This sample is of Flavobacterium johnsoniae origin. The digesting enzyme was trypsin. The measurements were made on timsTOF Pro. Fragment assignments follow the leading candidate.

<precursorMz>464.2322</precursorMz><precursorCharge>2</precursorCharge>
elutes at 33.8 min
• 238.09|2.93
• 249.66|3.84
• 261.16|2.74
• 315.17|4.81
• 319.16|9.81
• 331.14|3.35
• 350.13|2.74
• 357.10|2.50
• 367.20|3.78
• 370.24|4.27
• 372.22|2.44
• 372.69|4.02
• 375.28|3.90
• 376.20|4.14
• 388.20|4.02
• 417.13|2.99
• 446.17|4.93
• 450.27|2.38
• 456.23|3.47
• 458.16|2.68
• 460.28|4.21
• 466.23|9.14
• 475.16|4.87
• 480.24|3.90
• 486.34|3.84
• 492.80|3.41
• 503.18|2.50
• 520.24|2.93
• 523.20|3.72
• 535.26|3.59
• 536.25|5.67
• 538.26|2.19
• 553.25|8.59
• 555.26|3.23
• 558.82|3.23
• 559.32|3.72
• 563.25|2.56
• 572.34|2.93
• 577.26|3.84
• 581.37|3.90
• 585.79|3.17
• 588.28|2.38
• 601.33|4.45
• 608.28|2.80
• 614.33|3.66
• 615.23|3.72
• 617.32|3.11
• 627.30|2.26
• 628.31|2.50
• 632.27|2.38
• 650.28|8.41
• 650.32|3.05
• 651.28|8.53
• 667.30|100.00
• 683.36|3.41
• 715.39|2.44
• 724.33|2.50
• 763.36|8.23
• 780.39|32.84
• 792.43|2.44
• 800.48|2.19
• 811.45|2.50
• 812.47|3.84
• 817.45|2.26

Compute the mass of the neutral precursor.
In daltons, 926.450, from (m/z − 1.00728) × 2.

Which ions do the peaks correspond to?
319.16 is y(3) +DGK; 466.23 is y(4) +F; 553.25 is y(5) +S; 667.30 is y(6) +N; 780.39 is y(7) +I; 261.16 is b(2) +FI; 724.33 is b(6); 535.26 is y(5)-H2O; 650.28 is y(6)-NH3; 763.36 is y(7)-NH3; 315.17 is INS internal; 350.13 is SFD internal

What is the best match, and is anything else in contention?
FINSFDGK
Match confidence: very strong